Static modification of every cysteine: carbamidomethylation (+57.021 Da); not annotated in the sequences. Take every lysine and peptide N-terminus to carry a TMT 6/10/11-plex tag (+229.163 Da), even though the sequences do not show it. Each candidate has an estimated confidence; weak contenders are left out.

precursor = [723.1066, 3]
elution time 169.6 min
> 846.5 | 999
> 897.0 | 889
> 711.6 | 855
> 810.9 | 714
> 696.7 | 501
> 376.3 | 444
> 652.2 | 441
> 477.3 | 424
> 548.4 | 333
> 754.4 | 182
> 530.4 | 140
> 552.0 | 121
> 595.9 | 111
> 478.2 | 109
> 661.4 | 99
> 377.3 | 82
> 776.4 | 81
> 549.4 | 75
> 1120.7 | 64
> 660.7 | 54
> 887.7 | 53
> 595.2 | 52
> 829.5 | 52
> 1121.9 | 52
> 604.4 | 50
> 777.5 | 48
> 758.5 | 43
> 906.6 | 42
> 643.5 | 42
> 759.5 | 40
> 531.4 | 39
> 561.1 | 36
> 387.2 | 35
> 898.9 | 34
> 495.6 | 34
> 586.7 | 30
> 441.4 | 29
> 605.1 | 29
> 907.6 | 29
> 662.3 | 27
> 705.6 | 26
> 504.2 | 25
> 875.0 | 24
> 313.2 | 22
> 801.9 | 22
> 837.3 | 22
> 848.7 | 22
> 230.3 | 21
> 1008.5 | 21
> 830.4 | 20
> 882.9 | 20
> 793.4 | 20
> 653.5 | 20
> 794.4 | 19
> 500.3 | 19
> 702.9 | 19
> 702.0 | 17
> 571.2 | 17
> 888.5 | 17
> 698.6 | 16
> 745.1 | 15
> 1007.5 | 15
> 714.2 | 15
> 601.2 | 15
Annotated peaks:
376.3,y1 +K
477.3,y2 +T
548.4,y3 +A
661.4,y4 +I
776.4,y5 +D
906.6,b6
1120.7,b8 +TL
561.1,b8²⁺
604.4,b9²⁺ +S
696.7,b11²⁺ +LA
754.4,b12²⁺ +D
810.9,b13²⁺ +I
530.4,y3-H2O
643.5,y4-H2O
758.5,y5-H2O
829.5,y6-H2O
552.0,b8-H2O²⁺
652.2,b10-H2O²⁺
377.3,y1 iso1
478.2,y2 iso1
549.4,y3 iso1
662.3,y4 iso1
777.5,y5 iso1
830.4,y6-H2O iso1
907.6,b6 iso1
1121.9,b8 iso1
Best match: ITTTFLTLSLADIATK
ID confidence: confident
Modified residues: only the fixed ones; Calculated mass: 2166.2917 Da; Precursor error: +2.9 ppm; Taxon: Paratrimastix pyriformis

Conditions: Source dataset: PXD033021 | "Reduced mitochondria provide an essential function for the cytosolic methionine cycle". The sample originates from Paratrimastix pyriformis. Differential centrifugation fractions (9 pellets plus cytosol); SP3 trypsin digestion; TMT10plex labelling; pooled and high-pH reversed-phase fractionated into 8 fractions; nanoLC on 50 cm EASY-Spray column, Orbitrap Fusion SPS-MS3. Recorded for this sample: material: cells; tmt channels: differential centrifugation subcellular fractions (LOPIT). Protease: trypsin. Note that the data were acquired on Orbitrap Fusion with CID fragmentation. Fragments were measured at unit resolution, so match them within 0.5 m/z.